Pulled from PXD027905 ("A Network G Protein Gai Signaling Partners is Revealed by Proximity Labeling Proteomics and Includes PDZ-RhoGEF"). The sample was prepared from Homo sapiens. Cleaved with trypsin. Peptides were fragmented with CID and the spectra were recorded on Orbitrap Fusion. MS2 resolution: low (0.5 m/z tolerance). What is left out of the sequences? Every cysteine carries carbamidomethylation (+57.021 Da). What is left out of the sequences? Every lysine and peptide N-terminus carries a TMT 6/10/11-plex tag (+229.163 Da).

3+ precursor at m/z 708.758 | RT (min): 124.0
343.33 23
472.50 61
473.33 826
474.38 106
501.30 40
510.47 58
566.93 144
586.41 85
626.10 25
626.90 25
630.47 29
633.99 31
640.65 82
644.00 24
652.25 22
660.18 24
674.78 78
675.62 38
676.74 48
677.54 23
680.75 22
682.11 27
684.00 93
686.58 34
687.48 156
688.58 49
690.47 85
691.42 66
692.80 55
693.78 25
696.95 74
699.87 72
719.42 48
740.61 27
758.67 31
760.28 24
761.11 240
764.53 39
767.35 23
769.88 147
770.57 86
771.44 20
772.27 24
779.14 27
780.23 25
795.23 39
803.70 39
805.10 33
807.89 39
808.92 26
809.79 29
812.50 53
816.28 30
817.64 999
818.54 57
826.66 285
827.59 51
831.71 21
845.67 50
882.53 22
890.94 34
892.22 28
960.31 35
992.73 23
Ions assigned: {"343.33": "b1", "473.33": "y2", "474.38": "y2 isotope", "566.93": "b9^2", "586.41": "y3", "640.65": "b10^2", "684.00": "b11^2", "687.48": "y4", "688.58": "y4 isotope", "719.42": "b12^2", "761.11": "b13-H2O^2", "769.88": "b13^2", "817.64": "b14-H2O^2", "826.66": "b14^2"}
Assignment: LPGGHQTVLFSATLPK
Certainty: 0.99
Close rivals: none found
PTMs: only the fixed ones
Molecular formula: C93[13C]8H164N22[15N]2O25
Explained intensity: 63%
Bonds covered: 7 of 15
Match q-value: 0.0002
Taxon: Homo sapiens
Residues whose order the peaks leave open: P2-L9, P15-K16